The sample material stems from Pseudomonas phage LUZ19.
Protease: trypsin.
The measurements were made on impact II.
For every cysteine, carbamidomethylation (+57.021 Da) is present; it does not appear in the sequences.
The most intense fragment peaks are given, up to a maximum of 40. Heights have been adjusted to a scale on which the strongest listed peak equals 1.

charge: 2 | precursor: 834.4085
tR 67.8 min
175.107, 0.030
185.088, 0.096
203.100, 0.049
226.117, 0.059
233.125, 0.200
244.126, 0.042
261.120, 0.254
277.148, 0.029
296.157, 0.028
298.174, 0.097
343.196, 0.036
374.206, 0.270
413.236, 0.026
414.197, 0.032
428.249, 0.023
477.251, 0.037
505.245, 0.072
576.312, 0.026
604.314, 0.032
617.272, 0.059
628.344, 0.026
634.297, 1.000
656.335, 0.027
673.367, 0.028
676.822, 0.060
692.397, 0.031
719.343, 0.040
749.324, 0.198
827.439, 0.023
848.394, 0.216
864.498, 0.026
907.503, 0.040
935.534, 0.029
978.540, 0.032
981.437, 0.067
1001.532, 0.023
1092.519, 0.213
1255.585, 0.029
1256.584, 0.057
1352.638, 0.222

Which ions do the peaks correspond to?
634.297 -> y6 | 749.324 -> y7 +D | 848.394 -> y8 +V | 1092.519 -> y10 +LM | 1255.585 -> y11 +Y | 1352.638 -> y12 +P | 676.822 -> y12++ | 203.100 -> b2 +TT | 413.236 -> b4 +LP | 576.312 -> b5 +Y | 617.272 -> y6-NH3 | 185.088 -> b2-H2O | 298.174 -> b3-H2O | 175.107 -> a2 | 374.206 -> internal LPY | 505.245 -> internal PYLM | 604.314 -> internal PYLMV | 719.343 -> internal PYLMVD

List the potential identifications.
TTLPYLMVDPMSGSR (confident)

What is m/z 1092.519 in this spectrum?
m/z 1092.519, ion y10, the last 10 residues (LMVDPMSGSR), charge 1+.

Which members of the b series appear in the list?
b2, b4 and b5.

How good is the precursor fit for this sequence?
The deviation from the calculated m/z of 834.4102 is -2.0 ppm.

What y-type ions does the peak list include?
y6, y7, y8, y10, y11 and y12.